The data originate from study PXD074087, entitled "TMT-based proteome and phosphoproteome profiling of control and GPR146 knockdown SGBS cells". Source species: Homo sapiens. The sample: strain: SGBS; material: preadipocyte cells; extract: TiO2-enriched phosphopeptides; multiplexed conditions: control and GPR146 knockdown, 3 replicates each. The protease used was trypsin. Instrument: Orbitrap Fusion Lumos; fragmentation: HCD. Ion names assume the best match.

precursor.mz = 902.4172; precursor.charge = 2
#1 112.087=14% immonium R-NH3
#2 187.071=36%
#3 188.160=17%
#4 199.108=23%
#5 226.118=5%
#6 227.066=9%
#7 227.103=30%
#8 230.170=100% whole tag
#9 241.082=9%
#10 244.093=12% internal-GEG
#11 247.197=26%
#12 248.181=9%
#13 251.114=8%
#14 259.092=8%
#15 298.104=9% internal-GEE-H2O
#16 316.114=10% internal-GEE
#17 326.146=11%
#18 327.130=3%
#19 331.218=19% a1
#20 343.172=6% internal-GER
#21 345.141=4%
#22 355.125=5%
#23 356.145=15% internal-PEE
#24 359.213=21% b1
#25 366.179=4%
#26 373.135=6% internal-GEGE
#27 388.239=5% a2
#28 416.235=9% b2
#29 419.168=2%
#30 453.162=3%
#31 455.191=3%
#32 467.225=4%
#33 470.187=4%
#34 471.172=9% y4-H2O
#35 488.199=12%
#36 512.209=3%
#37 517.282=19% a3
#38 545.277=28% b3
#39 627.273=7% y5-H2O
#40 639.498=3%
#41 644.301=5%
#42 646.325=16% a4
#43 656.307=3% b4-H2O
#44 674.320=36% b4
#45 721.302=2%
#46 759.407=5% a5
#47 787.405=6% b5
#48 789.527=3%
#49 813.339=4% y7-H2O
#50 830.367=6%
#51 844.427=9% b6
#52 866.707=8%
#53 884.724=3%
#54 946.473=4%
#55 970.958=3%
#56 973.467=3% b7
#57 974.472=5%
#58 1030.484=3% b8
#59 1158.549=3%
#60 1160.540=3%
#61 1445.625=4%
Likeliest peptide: [TMT6plex]-EGEELGEGERPEED (confidence 90%)
Mods: a TMT 6/10/11-plex tag on the N-terminus | Monoisotopic mass: 1802.8009 Da | Mass error: +10.5 ppm | Bond coverage: 8 of 13 | From protein: Caveolae-associated protein 1 (CAVIN1, Q6NZI2) | Position in protein: 182-195 | Species: Homo sapiens | Precursor neutral mass: 1802.820 Da | Termini: one end was not made by the enzyme | Order taken from the database: E9-D14